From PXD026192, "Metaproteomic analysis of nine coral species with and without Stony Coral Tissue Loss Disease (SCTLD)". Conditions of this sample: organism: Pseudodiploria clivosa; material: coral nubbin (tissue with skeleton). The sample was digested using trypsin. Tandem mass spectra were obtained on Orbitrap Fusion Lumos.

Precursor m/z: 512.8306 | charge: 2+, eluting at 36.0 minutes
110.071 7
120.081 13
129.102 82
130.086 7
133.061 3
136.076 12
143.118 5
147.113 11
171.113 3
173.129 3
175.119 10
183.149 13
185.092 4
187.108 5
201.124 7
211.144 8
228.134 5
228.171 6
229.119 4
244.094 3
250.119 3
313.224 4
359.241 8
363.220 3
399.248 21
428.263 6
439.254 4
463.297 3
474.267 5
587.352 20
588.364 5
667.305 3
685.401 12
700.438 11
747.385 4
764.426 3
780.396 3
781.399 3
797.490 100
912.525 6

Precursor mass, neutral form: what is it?
Result 1023.647 Da; calc: (m/z − 1.00728) × 2.

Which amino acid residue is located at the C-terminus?
Arginine, symbol R.

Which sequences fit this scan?
VKPLLN(deam)IAR (prob. 99%)

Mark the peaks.
y7 797.490; y7^2+ 399.248; y5 587.352; y6 700.438; y1 175.119; y3 359.241; b2-NH3 211.144; internal LN(deam)-CO 201.124; b2 228.171; y4 474.267; internal LN(deam) 229.119; internal PLLN(deam) 439.254; y8^2+ 463.297

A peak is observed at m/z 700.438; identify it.
m/z 700.438 is due to y6, that is, the last 6 residues (LLNIAR), charge 1+.

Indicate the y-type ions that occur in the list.
y1, y3, y4, y5, y6, y7 and y8.

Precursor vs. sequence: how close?
From the calculated m/z, 512.8293, an error of +2.5 ppm follows.